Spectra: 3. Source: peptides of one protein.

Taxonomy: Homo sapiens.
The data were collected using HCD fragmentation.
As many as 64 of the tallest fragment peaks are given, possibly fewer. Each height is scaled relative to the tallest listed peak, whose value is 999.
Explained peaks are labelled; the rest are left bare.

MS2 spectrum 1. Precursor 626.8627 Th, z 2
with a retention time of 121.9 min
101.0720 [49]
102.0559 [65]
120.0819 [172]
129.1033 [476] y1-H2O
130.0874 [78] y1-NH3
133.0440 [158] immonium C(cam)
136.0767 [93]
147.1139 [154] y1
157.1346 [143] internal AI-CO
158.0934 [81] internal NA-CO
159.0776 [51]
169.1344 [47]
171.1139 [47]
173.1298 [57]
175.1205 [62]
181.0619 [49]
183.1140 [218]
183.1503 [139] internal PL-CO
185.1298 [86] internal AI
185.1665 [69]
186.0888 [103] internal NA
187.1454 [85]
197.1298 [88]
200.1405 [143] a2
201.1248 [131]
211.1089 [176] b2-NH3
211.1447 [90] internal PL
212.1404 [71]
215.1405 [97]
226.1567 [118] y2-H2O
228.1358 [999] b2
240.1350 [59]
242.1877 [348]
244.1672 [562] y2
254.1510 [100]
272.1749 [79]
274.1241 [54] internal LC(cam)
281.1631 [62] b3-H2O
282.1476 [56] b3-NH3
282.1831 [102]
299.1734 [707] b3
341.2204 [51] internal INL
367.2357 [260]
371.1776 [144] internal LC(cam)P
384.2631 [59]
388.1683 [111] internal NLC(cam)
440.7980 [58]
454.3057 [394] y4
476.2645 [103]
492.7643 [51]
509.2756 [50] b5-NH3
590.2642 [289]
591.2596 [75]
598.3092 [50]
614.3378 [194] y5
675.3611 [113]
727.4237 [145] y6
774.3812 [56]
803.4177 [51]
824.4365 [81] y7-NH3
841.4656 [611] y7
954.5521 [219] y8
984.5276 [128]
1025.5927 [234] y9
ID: LNAINLC(cam)PLPK
Confidence: 99%
Runners-up: none

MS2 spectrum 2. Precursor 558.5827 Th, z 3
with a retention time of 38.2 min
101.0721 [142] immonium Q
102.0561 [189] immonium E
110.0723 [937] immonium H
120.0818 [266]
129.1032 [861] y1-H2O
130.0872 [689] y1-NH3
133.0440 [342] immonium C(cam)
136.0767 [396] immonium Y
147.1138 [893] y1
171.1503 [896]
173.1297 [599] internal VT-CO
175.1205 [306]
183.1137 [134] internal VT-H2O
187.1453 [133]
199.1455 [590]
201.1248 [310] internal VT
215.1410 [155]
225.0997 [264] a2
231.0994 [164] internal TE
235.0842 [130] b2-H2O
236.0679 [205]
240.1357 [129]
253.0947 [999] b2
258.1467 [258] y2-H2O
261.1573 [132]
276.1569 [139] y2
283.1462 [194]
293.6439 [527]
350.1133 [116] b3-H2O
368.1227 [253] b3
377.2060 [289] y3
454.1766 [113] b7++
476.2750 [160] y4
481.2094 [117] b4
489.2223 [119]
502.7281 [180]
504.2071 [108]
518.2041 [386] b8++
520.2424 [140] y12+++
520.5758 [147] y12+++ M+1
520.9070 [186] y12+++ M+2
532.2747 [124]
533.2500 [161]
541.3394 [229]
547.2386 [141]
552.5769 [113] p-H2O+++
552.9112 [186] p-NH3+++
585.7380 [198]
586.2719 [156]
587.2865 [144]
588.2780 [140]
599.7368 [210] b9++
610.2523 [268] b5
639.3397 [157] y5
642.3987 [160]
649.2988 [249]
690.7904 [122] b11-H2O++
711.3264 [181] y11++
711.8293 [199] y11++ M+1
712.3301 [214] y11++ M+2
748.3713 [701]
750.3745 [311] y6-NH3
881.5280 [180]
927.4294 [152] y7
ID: DHDLEHC(cam)QYVTEK
Confidence: 99%
Runners-up: none

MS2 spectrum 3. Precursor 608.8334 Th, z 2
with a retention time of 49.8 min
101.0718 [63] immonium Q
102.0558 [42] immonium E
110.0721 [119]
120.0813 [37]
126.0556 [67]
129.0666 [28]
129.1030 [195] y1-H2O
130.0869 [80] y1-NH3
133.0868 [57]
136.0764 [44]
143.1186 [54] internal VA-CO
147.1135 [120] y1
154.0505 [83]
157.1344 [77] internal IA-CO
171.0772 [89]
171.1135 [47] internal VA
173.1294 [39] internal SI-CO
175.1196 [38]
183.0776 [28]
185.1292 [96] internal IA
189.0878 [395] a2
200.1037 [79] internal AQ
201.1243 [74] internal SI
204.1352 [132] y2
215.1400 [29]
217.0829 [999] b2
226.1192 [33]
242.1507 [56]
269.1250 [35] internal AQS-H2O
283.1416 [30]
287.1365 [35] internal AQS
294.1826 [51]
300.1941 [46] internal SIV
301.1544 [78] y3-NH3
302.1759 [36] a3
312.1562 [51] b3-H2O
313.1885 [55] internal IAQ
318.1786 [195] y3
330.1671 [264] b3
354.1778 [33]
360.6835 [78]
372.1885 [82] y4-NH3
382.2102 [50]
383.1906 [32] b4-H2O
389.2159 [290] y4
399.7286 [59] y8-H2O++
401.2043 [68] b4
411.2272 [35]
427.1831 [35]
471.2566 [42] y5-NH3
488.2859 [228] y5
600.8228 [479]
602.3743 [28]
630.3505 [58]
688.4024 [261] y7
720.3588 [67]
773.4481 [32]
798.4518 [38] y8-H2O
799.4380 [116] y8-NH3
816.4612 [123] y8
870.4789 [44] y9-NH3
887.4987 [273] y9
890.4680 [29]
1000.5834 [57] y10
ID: SEIAQSIVANGK
Confidence: 99%
Runners-up: none

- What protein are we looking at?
  Fructose-bisphosphate aldolase B (ALDOB, P05062).

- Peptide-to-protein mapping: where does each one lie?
  SEIAQSIVANGK (17-28), DHDLEHCQYVTEK (196-208), LNAINLCPLPK (284-294).

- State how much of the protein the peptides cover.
  Sequence coverage: 36/364 residues, 10%.